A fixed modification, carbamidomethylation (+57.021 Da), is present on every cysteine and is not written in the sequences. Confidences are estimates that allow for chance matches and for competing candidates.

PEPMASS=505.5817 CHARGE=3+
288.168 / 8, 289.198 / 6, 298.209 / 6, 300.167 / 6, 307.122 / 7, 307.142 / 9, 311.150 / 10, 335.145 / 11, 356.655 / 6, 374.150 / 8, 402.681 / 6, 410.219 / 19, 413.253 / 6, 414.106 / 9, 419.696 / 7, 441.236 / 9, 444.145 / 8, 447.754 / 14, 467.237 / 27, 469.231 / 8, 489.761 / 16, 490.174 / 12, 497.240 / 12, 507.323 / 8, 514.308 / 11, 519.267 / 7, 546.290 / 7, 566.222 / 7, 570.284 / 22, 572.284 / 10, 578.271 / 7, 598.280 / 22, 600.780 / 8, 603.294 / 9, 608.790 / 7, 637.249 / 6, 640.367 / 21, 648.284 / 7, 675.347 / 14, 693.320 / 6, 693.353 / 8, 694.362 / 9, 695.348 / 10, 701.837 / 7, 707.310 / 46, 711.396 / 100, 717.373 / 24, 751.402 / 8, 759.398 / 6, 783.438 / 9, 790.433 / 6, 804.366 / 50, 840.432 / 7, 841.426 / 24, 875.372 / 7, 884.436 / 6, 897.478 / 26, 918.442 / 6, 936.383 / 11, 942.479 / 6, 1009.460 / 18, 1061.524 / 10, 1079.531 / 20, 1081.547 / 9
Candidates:
1) (+26)-HFVGMLPEKDCR [moderate]
Ions assigned:
m/z 335.145: y(2)
m/z 578.271: y(4)
m/z 707.310: y(5)
m/z 804.366: y(6)
m/z 402.681: y(6)++
m/z 311.150: b(2)
m/z 410.219: b(3)
m/z 467.237: b(4)
m/z 598.280: b(5)
m/z 469.231: b(8)++
m/z 693.353: b(6)-H2O
m/z 570.284: a(5)

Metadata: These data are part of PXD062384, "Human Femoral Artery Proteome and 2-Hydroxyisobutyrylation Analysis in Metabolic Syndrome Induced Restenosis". Species sampled: Homo sapiens. Digested with trypsin. Data were collected on timsTOF Pro. Fragment peaks have been charge-reduced to 1+ wherever their charge could be determined.